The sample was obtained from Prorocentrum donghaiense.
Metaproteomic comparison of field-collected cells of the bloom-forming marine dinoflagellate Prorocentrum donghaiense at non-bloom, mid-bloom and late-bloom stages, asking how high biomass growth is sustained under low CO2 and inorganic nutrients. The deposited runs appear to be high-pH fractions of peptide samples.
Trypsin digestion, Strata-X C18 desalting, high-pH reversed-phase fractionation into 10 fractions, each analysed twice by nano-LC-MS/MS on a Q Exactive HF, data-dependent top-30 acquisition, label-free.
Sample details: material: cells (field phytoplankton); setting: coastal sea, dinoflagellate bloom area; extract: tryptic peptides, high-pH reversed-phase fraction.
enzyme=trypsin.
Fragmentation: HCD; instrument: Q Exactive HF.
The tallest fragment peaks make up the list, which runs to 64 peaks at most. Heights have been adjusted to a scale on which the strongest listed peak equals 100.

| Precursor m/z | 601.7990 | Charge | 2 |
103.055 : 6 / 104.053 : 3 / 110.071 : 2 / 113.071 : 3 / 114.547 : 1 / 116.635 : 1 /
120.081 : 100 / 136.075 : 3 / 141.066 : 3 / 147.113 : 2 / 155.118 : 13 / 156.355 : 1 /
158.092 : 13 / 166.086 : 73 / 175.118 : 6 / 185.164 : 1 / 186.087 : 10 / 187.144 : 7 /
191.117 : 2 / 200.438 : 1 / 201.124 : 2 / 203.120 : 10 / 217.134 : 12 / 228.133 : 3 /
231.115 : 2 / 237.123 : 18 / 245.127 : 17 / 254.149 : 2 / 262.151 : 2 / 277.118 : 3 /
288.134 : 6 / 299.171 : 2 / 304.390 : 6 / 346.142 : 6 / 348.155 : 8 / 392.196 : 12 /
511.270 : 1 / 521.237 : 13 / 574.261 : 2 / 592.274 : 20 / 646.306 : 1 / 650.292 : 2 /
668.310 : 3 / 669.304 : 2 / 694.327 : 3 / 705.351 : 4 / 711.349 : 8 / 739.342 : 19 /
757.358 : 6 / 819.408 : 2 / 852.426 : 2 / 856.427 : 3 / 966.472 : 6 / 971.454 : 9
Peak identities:
y1+: 166.09
y2+: 237.12
b2+: 245.13
b3+: 392.20
b5+: 668.31
b6+: 739.34
b7+: 852.43
b8+: 966.47
b5-H2O+: 650.29
a2+: 217.13
a6+: 711.35
int. NA-CO: 158.09
int. NA: 186.09
int. IN: 228.13
int. FE: 277.12
int. AIN: 299.17
int. FEA: 348.16
int. PFFE: 521.24
int. PFFEA: 592.27
immonium F: 120.08
Proposed peptide: FPFFEAINAF (near certain)
Modified residues: none
Formula: C62H79N11O14
Calculated monoisotopic mass: 1201.5808 Da
Share of listed intensity explained: 74%
Bond coverage: 7 of 9
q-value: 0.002
Measured neutral mass: 1201.583 Da
Order taken from the database: F1-P2, F4-E5